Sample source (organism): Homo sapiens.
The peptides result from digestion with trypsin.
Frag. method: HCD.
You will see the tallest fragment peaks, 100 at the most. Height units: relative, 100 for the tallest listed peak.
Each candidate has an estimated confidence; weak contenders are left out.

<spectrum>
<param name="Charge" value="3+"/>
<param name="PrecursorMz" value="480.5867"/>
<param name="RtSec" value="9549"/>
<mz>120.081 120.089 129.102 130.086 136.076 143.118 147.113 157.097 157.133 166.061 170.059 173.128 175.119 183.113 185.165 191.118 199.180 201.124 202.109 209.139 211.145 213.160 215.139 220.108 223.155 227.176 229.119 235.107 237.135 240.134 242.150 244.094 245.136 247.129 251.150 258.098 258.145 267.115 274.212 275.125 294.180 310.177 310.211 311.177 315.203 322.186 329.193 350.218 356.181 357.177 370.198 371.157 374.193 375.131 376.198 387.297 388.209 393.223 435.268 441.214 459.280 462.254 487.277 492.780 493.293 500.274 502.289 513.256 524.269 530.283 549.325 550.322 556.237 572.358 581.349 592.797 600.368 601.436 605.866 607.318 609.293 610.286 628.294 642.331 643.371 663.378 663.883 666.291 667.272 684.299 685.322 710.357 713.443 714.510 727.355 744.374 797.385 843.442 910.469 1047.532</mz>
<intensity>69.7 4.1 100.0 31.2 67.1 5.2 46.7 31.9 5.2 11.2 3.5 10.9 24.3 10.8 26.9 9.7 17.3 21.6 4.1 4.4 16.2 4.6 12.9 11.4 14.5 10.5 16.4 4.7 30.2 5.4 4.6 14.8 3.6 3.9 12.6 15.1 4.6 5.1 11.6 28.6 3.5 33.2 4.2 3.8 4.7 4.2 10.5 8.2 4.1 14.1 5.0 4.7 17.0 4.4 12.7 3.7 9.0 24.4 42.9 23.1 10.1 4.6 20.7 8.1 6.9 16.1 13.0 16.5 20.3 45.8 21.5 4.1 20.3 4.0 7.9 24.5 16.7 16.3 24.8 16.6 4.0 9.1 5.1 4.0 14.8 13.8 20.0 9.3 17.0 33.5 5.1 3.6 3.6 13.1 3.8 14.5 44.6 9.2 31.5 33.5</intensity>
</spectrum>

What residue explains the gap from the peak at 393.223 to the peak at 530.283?
They sit 137.060 apart, and that matches histidine (H) (residue mass 137.059).

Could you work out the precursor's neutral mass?
From (m/z − 1.00728) × 3 we get 1438.738 Da.

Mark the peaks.
y1 (147.113) | y2 (310.177) | y3 (441.214) | y4 (556.237) | y5 (684.299) | y6 (797.385) | y7 (910.469) | y8 (1047.532) | y8++ (524.269) | y9++ (592.797) | y10++ (642.331) | b1 (157.097) | b3 (393.223) | b4 (530.283) | b5 (643.371) | b5++ (322.186) | b8++ (500.274) | y1-NH3 (130.086) | y5-H2O (666.291) | y5-NH3 (667.272) | a1 (129.102) | a4 (502.289) | internal IL-CO (199.180) | internal VH-CO (209.139) | internal HI-CO (223.155) | internal IL (227.176) | internal VH (237.135) | internal LQ (242.150) | internal QD (244.094) | internal HH-CO (247.129) | internal HI (251.150) | internal HH (275.125) | internal LQD (357.177) | internal VHH (374.193) | internal QDM (375.131) | internal HHI (388.209) | internal VHHI (487.277) | imm Y (136.076)

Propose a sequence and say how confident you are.
[Carbamyl]-LVHHILQDMYK (99%)